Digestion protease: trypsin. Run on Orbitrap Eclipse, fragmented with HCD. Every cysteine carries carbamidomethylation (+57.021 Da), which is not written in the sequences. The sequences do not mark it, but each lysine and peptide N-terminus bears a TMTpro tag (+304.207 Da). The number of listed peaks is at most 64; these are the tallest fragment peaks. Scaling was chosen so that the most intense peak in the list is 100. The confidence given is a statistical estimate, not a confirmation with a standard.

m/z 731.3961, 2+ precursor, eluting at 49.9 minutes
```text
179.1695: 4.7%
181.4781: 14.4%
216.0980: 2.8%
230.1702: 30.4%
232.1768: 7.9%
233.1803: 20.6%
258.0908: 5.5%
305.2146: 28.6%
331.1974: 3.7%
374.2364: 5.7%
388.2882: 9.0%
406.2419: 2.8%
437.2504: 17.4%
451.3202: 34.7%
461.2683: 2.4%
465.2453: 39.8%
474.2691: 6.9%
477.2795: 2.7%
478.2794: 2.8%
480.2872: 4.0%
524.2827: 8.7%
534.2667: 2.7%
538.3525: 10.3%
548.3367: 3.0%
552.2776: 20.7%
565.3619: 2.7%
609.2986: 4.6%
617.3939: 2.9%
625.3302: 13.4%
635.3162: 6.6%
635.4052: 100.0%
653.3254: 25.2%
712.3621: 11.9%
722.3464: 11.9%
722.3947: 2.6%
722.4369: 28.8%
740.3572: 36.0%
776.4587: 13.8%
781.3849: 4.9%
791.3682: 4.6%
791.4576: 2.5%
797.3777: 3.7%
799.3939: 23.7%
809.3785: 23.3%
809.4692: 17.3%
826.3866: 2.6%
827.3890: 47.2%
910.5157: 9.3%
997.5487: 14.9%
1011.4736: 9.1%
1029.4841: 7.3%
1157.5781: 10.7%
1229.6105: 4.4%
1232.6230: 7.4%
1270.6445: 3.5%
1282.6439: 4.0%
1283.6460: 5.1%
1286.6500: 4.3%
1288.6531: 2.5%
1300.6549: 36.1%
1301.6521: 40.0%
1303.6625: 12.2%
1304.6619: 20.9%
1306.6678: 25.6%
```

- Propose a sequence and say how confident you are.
  #1 CSTSSPSK (confidence 0.99)

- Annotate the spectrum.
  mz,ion
305.2146,intact tag
437.2504,a(1)
451.3202,y(1)
465.2453,b(1)
524.2827,a(2)
534.2667,b(2)-H2O
538.3525,y(2)
552.2776,b(2)
617.3939,y(3)-H2O
625.3302,a(3)
635.3162,b(3)-H2O
635.4052,y(3)
653.3254,b(3)
712.3621,a(4)
722.3464,b(4)-H2O
722.3947,precursor-H2O²⁺
722.4369,y(4)
740.3572,b(4)
791.4576,y(5)-H2O
799.3939,a(5)
809.3785,b(5)-H2O
809.4692,y(5)
827.3890,b(5)
910.5157,y(6)
997.5487,y(7)
1011.4736,b(7)